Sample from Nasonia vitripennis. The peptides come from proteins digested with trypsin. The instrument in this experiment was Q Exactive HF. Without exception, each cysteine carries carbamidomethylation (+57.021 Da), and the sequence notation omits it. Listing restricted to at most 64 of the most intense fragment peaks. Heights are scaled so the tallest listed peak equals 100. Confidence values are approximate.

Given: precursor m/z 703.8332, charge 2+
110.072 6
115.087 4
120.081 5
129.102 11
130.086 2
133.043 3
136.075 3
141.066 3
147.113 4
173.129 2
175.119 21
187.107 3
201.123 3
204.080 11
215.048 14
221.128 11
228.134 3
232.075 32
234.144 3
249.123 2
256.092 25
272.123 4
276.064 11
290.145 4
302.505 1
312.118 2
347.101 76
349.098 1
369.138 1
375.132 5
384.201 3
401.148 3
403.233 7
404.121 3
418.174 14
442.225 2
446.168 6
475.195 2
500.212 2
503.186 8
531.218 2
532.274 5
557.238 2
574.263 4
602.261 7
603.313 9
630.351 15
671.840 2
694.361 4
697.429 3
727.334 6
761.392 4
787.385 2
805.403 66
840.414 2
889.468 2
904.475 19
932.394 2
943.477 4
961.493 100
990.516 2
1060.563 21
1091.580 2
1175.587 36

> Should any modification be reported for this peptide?
No modifications to list.

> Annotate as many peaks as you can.
m/z 961.493: y9
m/z 347.101: b3
m/z 805.403: y7
m/z 1175.587: y11
m/z 232.075: b2
m/z 175.119: y1
m/z 1060.563: y10
m/z 904.475: y8
m/z 418.174: a4
m/z 276.064: CD internal
m/z 204.080: a2
m/z 603.313: y5
m/z 503.186: b5
m/z 602.261: b6
m/z 403.233: y3
m/z 446.168: b4
m/z 532.274: y4
m/z 375.132: CDV internal
m/z 943.477: y9-H2O
m/z 272.123: DVG internal
m/z 290.145: y2
m/z 574.263: a6
m/z 133.043: immonium C(cam)
m/z 201.123: VT internal
m/z 787.385: y7-H2O
m/z 475.195: a5
m/z 173.129: VT-CO internal

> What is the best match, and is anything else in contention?
ACDVGVTTAEIDR (confident)

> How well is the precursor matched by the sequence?
Error +0.8 ppm vs. calculated m/z 703.8326.

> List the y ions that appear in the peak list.
y1, y2, y3, y4, y5, y7, y8, y9, y10 and y11.

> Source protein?
Methionine aminopeptidase (100122741, A0A7M7LRJ1), residues 145 to 157.